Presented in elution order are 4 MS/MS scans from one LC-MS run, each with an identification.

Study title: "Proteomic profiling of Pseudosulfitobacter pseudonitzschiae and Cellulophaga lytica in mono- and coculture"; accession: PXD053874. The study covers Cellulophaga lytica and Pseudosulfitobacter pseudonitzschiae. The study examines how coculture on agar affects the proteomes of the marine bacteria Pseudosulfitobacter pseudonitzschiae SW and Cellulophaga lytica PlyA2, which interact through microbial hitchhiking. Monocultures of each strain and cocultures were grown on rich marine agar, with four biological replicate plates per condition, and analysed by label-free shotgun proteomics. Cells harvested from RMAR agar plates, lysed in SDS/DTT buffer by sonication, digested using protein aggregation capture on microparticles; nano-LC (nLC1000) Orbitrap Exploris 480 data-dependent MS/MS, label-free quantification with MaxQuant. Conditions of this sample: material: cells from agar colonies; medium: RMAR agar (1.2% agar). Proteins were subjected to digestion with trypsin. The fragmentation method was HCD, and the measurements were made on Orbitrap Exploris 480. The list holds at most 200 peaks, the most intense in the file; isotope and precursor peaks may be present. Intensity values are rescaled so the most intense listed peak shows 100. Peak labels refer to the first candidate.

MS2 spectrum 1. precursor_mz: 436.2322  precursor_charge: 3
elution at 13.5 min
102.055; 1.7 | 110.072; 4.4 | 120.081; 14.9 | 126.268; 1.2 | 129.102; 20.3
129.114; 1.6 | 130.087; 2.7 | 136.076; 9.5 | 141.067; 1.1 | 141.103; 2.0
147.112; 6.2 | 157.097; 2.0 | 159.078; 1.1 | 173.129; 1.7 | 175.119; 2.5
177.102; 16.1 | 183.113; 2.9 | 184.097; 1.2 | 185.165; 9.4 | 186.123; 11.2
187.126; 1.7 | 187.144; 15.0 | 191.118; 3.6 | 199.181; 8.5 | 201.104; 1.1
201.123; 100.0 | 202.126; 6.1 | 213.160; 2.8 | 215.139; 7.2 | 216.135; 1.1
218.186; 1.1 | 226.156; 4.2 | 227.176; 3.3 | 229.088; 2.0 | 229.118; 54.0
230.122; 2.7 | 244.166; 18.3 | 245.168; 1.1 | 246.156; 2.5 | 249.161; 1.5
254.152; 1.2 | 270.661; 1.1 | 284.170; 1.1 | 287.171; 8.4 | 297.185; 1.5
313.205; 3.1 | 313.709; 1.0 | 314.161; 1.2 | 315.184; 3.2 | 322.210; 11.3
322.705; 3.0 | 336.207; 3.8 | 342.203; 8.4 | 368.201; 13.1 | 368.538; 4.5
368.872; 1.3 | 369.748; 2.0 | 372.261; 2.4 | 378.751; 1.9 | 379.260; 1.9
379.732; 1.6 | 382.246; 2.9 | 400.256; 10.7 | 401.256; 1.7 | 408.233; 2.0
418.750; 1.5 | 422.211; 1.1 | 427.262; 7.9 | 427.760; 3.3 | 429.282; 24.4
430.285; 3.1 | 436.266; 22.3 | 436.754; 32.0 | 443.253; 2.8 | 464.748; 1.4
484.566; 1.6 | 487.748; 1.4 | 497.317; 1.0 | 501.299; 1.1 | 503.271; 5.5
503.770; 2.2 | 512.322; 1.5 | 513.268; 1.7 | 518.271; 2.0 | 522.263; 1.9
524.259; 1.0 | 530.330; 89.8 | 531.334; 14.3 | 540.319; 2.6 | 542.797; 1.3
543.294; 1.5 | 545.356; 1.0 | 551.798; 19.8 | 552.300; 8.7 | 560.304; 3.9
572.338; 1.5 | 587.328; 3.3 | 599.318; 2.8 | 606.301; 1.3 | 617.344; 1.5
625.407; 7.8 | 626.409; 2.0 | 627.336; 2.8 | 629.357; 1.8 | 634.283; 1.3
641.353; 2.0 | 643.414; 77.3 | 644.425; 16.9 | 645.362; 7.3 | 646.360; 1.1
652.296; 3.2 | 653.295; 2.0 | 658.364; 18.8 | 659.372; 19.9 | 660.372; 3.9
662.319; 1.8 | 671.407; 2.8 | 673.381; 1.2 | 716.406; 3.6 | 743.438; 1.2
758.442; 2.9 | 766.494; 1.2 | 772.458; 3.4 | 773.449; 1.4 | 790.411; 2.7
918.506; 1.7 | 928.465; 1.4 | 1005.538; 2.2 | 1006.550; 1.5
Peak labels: [(147.112, "y1 +K"), (662.319, "y5"), (790.411, "y6 +K"), (918.506, "y7 +K"), (1005.538, "y8 +S"), (503.271, "y8(2+)"), (551.798, "y9(2+) +P"), (368.201, "y9(3+)"), (645.362, "b6"), (487.748, "b9(2+) +EEA"), (129.102, "y1-H2O"), (130.087, "y1-NH3"), (315.184, "y2-H2O"), (542.797, "y9-H2O(2+)"), (543.294, "y9-NH3(2+)"), (177.102, "a2"), (102.055, "imm(E)"), (120.081, "imm(F)"), (368.538, "y9(3+) isotope"), (368.872, "y9(3+) 2nd isotope"), (503.770, "y8(2+) isotope"), (552.300, "y9(2+) isotope"), (646.360, "b6 isotope"), (1006.550, "y8 isotope")]
Top hit: GFPSKKEEAWK
Probability correct: 90%
Other candidates: n/a
Species: Cellulophaga lytica
Apparently also in the isolation window: DLLTGKPK, charge 2, m/z 436.27; its peaks: b2 229.118, y2 244.166, b3 342.203, y3 372.261, y4 429.282, b4 443.253, y5 530.330, y6 643.414

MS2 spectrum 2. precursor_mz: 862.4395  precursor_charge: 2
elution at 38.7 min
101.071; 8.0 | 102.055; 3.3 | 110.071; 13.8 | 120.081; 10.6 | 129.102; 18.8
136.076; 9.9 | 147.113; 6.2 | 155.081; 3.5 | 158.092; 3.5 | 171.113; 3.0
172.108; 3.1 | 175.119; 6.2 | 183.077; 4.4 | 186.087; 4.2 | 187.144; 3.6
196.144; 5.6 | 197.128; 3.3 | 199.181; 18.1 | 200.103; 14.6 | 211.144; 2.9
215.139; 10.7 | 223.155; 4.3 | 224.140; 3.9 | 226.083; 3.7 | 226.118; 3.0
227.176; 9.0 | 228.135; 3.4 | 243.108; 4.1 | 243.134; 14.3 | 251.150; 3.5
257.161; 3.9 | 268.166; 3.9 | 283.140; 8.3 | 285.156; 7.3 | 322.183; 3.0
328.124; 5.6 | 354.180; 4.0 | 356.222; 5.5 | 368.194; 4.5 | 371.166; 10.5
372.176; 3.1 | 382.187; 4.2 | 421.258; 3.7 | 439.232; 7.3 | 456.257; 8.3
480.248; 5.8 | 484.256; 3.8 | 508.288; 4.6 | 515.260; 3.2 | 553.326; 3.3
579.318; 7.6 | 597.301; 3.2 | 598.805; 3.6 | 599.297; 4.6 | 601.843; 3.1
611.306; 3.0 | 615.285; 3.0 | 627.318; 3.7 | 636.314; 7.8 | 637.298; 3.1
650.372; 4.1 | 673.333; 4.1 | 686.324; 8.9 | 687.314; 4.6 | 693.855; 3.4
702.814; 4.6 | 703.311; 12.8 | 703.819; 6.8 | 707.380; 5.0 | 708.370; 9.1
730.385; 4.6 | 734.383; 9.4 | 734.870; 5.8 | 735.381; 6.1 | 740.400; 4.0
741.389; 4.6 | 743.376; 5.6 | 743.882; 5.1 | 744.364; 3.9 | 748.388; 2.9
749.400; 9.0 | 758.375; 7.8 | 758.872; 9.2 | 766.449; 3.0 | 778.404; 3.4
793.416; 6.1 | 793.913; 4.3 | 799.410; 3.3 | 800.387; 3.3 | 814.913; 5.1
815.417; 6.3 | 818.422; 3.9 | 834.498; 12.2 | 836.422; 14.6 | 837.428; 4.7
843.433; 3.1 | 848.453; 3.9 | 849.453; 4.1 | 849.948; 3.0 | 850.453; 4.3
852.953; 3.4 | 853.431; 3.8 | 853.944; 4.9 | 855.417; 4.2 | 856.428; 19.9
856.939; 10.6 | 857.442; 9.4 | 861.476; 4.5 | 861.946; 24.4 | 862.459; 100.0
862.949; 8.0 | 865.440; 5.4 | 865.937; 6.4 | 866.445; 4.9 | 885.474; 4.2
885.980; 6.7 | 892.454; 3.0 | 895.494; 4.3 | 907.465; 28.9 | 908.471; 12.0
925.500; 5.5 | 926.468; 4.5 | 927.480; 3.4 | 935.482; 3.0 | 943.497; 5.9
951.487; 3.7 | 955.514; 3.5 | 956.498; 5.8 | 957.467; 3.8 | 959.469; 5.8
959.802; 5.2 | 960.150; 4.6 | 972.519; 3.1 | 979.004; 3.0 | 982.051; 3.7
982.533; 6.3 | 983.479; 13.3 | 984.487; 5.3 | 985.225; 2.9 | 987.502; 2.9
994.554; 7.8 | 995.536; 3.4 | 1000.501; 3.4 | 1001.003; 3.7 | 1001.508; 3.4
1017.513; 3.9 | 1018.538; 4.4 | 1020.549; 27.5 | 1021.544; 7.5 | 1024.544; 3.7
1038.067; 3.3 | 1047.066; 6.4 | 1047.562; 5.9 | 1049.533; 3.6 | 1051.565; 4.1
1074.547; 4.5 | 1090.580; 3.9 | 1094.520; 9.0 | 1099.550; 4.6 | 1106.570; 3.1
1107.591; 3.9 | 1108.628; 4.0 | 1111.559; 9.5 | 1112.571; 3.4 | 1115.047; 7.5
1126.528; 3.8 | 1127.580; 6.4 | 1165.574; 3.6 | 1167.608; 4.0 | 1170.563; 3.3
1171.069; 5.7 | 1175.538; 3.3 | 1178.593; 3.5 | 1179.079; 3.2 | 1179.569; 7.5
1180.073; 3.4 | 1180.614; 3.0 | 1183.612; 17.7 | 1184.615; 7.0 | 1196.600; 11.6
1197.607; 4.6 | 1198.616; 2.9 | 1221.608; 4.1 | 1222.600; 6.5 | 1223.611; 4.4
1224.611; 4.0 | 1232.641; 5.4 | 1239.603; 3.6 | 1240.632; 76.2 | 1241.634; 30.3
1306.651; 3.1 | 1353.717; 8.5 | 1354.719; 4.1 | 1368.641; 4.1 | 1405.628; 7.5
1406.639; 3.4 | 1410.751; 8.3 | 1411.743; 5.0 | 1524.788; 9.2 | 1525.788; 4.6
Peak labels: [(175.119, "y1 +R"), (421.258, "y3 +VF"), (508.288, "y4 +S"), (708.370, "y6 +EA"), (836.422, "y7 +Q"), (907.465, "y8 +A"), (1020.549, "y9 +L"), (1183.612, "y10 +Y"), (1240.632, "y11 +G"), (1353.717, "y12 +I"), (1410.751, "y13 +G"), (1524.788, "y14 +N"), (200.103, "b2 +AQ"), (371.166, "b4 +NG"), (484.256, "b5 +I"), (158.092, "y1-NH3"), (818.422, "y7-H2O"), (183.077, "b2-NH3"), (686.324, "b7-H2O"), (687.314, "b7-NH3"), (799.410, "b8-H2O"), (800.387, "b8-NH3"), (172.108, "a2"), (456.257, "a5"), (853.431, "p-H2O(2+)"), (228.135, "int. GIG"), (285.156, "int. NGI"), (101.071, "imm(Q)"), (102.055, "imm(E)"), (120.081, "imm(F)"), (136.076, "imm(Y)"), (837.428, "y7 isotope"), (908.471, "y8 isotope"), (1021.544, "y9 isotope"), (1184.615, "y10 isotope"), (1241.634, "y11 isotope"), (1354.719, "y12 isotope"), (1411.743, "y13 isotope"), (1525.788, "y14 isotope")]
Top hit: AQNGIGYLAQEASVFR
Probability correct: 90%
Other candidates: n/a
Species: Cellulophaga lytica

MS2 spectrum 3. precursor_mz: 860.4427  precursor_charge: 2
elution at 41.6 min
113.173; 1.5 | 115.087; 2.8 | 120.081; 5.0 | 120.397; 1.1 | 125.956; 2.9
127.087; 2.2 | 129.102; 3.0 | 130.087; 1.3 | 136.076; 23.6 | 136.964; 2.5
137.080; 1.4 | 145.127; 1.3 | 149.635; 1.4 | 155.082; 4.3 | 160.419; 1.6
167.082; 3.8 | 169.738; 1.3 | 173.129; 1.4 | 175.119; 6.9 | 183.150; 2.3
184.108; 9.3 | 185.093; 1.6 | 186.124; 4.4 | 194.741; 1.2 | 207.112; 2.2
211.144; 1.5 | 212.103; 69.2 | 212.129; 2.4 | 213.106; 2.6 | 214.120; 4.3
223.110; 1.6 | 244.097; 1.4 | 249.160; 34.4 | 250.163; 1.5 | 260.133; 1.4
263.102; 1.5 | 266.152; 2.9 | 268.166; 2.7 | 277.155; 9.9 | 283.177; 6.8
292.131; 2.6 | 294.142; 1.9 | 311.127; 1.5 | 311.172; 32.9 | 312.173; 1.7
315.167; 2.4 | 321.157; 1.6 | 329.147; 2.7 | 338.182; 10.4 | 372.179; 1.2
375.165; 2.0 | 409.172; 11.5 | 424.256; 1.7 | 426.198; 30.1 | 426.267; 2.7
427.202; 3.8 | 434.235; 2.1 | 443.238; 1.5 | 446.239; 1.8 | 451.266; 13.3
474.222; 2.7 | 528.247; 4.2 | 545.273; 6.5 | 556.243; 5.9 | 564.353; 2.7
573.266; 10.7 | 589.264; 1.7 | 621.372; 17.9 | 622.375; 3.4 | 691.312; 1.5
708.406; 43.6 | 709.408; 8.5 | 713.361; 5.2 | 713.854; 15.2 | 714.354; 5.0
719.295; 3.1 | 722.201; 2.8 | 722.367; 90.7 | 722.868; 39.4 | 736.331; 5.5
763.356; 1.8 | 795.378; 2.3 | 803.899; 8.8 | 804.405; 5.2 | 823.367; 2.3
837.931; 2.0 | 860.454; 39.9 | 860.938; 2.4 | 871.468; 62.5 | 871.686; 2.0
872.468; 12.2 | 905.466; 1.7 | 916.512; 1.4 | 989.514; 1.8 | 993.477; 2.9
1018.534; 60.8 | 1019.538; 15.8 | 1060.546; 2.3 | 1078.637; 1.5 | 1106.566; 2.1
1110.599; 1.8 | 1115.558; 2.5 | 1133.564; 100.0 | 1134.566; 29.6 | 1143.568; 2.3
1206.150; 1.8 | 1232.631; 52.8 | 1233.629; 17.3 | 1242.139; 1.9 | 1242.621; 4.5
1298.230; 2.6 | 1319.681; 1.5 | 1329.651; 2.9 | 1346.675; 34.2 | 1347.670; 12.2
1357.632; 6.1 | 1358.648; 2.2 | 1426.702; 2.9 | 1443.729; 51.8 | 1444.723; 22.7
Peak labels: [(175.119, "y1 +R"), (338.182, "y2 +Y"), (451.266, "y3 +I"), (564.353, "y4 +I"), (621.372, "y5 +G"), (708.406, "y6 +S"), (871.468, "y7 +Y"), (1018.534, "y8 +F"), (1133.564, "y9 +D"), (1232.631, "y10 +V"), (1346.675, "y11 +N"), (1443.729, "y12 +P"), (722.367, "y12(2+)"), (803.899, "y13(2+) +Y"), (277.155, "b2 +LY"), (321.157, "y2-NH3"), (1115.558, "y9-H2O"), (1329.651, "y11-NH3"), (1426.702, "y12-NH3"), (713.361, "y12-H2O(2+)"), (713.854, "y12-NH3(2+)"), (795.378, "y13-NH3(2+)"), (249.160, "a2"), (184.108, "int. PN-CO"), (186.124, "int. NV-CO"), (212.103, "int. PN"), (214.120, "int. NV"), (263.102, "int. DF"), (311.172, "int. PNV"), (329.147, "int. NVD"), (375.165, "int. YPN"), (426.198, "int. PNVD"), (573.266, "int. PNVDF"), (736.331, "int. PNVDFY"), (120.081, "imm(F)"), (136.076, "imm(Y)"), (137.080, "imm(Y) isotope"), (213.106, "int. PN isotope"), (250.163, "a2 isotope"), (312.173, "int. PNV isotope"), (427.202, "int. PNVD isotope"), (622.375, "y5 isotope"), (709.408, "y6 isotope"), (714.354, "y12-NH3(2+) isotope"), (722.868, "y12(2+) isotope"), (804.405, "y13(2+) isotope"), (872.468, "y7 isotope"), (1019.538, "y8 isotope"), (1134.566, "y9 isotope"), (1233.629, "y10 isotope"), (1347.670, "y11 isotope"), (1444.723, "y12 isotope")]
Top hit: LYPNVDFYSGIIYR
Probability correct: 99%
Other candidates: n/a
Species: Cellulophaga lytica

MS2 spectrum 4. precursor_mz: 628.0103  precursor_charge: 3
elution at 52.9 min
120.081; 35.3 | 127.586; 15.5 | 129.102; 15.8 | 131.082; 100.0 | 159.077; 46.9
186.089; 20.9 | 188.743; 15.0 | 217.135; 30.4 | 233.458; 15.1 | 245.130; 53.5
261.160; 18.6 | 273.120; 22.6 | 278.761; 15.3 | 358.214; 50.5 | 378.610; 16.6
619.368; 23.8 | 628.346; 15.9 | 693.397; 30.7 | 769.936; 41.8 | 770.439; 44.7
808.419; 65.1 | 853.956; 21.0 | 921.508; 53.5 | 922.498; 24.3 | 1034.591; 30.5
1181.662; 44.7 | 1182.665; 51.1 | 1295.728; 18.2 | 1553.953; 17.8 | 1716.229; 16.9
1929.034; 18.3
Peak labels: [(693.397, "y6"), (808.419, "y7 +D"), (921.508, "y8 +I"), (1034.591, "y9 +L"), (1181.662, "y10 +F"), (769.936, "y13(2+) +PFI"), (159.077, "b2 +SA"), (273.120, "b3 +N"), (129.102, "y1-H2O"), (853.956, "y15-NH3(2+)"), (131.082, "a2"), (186.089, "int. AN"), (217.135, "int. PF-CO"), (245.130, "int. PF"), (261.160, "int. FI"), (358.214, "int. PFI"), (120.081, "imm(F)"), (770.439, "y13(2+) isotope"), (1182.665, "y10 isotope")]
Top hit: SANAPFIFLIDDVFKGK
Probability correct: 99%
Other candidates: n/a
Species: Cellulophaga lytica